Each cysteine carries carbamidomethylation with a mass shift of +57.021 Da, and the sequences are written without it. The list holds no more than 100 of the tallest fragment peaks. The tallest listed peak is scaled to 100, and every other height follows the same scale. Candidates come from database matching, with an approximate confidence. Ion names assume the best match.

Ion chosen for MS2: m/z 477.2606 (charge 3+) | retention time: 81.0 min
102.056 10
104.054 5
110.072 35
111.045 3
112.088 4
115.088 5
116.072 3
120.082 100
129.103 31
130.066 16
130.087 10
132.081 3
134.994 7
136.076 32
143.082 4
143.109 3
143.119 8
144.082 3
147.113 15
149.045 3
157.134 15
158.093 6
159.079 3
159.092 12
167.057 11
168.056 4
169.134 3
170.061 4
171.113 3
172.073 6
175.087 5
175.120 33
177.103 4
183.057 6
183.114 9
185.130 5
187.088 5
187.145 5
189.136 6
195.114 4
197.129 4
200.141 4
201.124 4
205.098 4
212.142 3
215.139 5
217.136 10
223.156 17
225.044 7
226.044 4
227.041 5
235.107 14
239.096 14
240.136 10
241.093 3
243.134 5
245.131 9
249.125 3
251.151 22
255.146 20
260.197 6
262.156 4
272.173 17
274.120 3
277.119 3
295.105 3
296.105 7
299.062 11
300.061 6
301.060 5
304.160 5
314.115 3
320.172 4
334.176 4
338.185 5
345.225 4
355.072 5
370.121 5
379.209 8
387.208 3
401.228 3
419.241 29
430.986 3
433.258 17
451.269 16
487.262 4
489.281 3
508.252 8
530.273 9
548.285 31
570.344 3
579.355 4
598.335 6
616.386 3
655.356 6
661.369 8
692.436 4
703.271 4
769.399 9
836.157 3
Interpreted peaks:
175.120,y1
272.173,y2
419.241,y3
548.285,y4
661.369,y5
251.151,b2
338.185,b3
451.269,b4
598.335,b5
655.356,b6
769.399,b7
158.093,y1-NH3
255.146,y2-NH3
401.228,y3-H2O
530.273,y4-H2O
379.209,y6-H2O(2+)
320.172,b3-H2O
433.258,b4-H2O
223.156,a2
570.344,a5
172.073,GN internal
177.103,FG-CO internal
183.114,IS-H2O internal
201.124,IS internal
205.098,FG internal
215.139,IE-CO internal
217.136,FP-CO internal
243.134,IE internal
245.131,FP internal
249.125,EF-CO internal
277.119,EF internal
102.056,imm. E
110.072,imm. H
112.088,imm. R-NH3
120.082,imm. F
Interpretation: HISIFGNIEFPR [0.99]
Formula: C67H100N18O17
Monoisotopic mass: 1428.7514 Da
Intensity explained: 54%
Cleavages seen: 10 of 11
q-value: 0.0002
Source protein: Phosphoenolpyruvate-protein phosphotransferase (ptsI, Q1PXY6)
Residues: 369-380
Order not fixed by the main ion series: H1-I2

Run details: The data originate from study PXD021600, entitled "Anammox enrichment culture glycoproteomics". The study covers Candidatus Kuenenia stuttgartensis and Candidatus Brocadia sapporoensis. Experimental condition: material: enrichment culture biomass. The proteins were cleaved with trypsin. Precursors were fragmented using HCD; instrument: Q Exactive.